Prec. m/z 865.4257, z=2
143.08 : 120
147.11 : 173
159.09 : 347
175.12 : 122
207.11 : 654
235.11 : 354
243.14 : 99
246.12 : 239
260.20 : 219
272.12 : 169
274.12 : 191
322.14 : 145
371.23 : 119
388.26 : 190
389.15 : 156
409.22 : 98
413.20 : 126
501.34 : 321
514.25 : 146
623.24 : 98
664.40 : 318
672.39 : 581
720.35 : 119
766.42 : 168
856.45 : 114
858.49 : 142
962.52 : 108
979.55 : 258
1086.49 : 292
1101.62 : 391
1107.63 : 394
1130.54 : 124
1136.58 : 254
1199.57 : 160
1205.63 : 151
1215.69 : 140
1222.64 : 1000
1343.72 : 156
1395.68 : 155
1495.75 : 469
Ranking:
1) SFSWDQDSLYLQLK: 0.99
Modifications: none; Formula: C80H116N18O25; Cleavages seen: 10 of 13; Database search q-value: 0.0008; Protein match: Probable alpha,alpha-trehalose-phosphate synthase [UDP-forming] 7 (TPS7, Q9LMI0); Location: 80-93; Cleavage: one end was not made by the enzyme; Order not shown by the fragments: S1-F2, D7-L9
Ion assignments: y1 147.11; y2 260.20; y3 388.26; y4 501.34; y5 664.40; y8 979.55; y9 1107.63; y10 1222.64; y12 1495.75; b2 235.11; b3 322.14; b5 623.24; y3-NH3 371.23; y8-NH3 962.52; y10-NH3 1205.63; a2 207.11; int. SW-CO 246.12; int. SW 274.12; int. SWD 389.15; imm. W 159.09

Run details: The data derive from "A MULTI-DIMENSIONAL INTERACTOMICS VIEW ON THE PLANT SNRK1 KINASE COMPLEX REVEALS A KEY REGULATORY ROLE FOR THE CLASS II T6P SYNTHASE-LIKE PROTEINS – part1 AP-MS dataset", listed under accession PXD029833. The sample derives from Arabidopsis thaliana. Digestion enzyme: trypsin.